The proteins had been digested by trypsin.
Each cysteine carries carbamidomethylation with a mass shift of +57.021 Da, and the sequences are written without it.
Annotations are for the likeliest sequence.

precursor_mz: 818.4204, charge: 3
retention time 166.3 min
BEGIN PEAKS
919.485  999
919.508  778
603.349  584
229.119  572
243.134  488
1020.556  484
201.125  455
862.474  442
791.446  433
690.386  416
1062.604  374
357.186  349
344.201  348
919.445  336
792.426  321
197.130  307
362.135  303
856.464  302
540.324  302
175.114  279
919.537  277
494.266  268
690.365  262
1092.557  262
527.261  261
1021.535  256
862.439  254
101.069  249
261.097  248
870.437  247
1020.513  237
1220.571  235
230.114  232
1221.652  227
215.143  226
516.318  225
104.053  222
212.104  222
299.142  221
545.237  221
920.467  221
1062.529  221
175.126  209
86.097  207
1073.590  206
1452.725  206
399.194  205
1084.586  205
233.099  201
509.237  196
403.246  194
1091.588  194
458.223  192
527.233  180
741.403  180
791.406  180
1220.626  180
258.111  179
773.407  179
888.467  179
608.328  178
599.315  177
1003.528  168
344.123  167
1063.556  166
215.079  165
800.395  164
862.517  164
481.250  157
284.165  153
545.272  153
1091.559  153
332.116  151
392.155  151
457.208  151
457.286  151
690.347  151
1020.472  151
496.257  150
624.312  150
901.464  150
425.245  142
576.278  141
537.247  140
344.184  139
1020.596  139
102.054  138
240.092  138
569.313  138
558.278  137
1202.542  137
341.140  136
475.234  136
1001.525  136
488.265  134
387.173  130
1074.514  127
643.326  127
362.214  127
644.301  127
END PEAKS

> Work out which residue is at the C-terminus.
R = arginine.

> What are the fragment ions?
175.114 y1+ +R; 403.246 y3+ +VE; 516.318 y4+ +I; 603.349 y5+ +S; 690.386 y6+ +S; 791.406 y7+ +T; 862.474 y8+ +A; 919.485 y9+ +G; 1020.513 y10+ +T; 1091.559 y11+ +A; 1220.626 y12+ +E; 1452.725 y14+ +TM; 229.119 b2+ +VE; 357.186 b3+ +Q; 458.223 b4+ +T; 545.272 b5+ +S; 741.403 b7+ +PV; 888.467 b8+ +F; 1001.525 b9+ +L; 773.407 y7-H2O+; 901.464 y9-H2O+; 1003.528 y10-NH3+; 1073.590 y11-H2O+; 1074.514 y11-NH3+; 527.233 b5-H2O+; 624.312 b6-H2O+; 870.437 b8-H2O+; 1084.586 b10-H2O+; 201.125 a2+; 212.104 internal ATG-H2O; 230.114 internal ATG; 284.165 internal SPV; 344.201 internal PVF; 362.135 internal TME; 362.214 internal FLT; 457.286 internal PVFL; 86.097 imm L/I; 101.069 imm Q; 102.054 imm E; 104.053 imm M

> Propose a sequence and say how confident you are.
  VEQTSPVFLTMEATGATSSIVER - 99%

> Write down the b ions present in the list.
b2, b3, b4, b5, b7, b8 and b9.

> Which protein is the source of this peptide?
Ovostatin (LOC108696036, A0A8J1L9B5), residues 88 to 110; it is shared, with other genes numbering 2.

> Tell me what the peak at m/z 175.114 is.
The ion y1+ accounts for m/z 175.114: the last residue (R), charge 1+.

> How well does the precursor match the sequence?
Calculated m/z: 818.4125; error: +9.7 ppm.